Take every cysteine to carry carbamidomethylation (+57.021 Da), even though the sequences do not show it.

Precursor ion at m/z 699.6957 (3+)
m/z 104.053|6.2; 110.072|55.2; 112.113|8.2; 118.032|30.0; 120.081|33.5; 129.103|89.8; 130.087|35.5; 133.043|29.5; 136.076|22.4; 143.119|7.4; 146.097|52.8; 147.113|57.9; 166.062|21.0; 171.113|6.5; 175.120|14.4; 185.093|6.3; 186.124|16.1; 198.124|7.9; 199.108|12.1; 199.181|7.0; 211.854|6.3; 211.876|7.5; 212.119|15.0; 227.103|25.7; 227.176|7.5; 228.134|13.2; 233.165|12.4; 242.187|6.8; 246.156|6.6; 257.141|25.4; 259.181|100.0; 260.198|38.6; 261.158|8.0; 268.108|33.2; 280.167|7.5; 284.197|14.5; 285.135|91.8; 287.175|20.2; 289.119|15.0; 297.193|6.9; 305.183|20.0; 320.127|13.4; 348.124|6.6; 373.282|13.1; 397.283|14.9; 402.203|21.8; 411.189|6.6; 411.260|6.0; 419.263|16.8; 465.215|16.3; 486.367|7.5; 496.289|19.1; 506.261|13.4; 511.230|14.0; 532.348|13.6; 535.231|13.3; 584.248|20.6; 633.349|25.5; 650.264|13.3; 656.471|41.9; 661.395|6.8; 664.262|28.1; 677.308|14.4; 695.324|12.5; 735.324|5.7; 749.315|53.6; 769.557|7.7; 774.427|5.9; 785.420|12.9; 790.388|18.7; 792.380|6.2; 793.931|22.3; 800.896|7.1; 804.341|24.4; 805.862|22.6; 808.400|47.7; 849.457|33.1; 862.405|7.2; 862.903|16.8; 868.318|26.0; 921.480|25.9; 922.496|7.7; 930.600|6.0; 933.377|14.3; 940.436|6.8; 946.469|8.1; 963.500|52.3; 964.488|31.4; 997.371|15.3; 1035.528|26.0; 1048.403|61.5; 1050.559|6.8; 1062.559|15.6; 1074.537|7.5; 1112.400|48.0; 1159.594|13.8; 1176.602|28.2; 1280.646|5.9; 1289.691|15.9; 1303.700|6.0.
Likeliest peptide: FHPEPSIINVNGMEIGSKK
Chance of being right: 99%
Modifications: none | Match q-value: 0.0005 | Source protein: 3-deoxy-D-arabino-heptulosonate 7-phosphate synthase (aroF1, Q187E1) | Location: 76-94 | Protein's organism: Clostridioides difficile | Measured neutral mass: 2096.065 Da
Fragment annotation:
- 104.05: immonium M
- 110.07: immonium H
- 120.08: immonium F
- 129.10: y1-H2O
- 130.09: y1-NH3
- 147.11: y1
- 257.14: a2
- 285.14: b2
- 411.19: internal PEPS
- 411.26: internal PSII
- 419.26: y4
- 511.23: b4
- 532.35: y5
- 661.40: y6
- 677.31: b6-H2O
- 695.32: b6
- 774.43: y7-H2O
- 785.42: y15-NH3(2+)
- 790.39: b7-H2O
- 793.93: y15(2+)
- 808.40: b7
- 849.46: y8
- 921.48: b8
- 946.47: y9-NH3
- 963.50: y9
- 1035.53: b9
- 1062.56: y10
- 1159.59: y11-NH3
- 1176.60: y11
- 1289.69: y12

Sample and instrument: The sample originates from Clostridioides difficile 630. Recorded for this sample: strain: 630; material: spores; extract: total spore proteins, urea 8 M. Protease: trypsin. Acquisition: HCD on Q Exactive HF.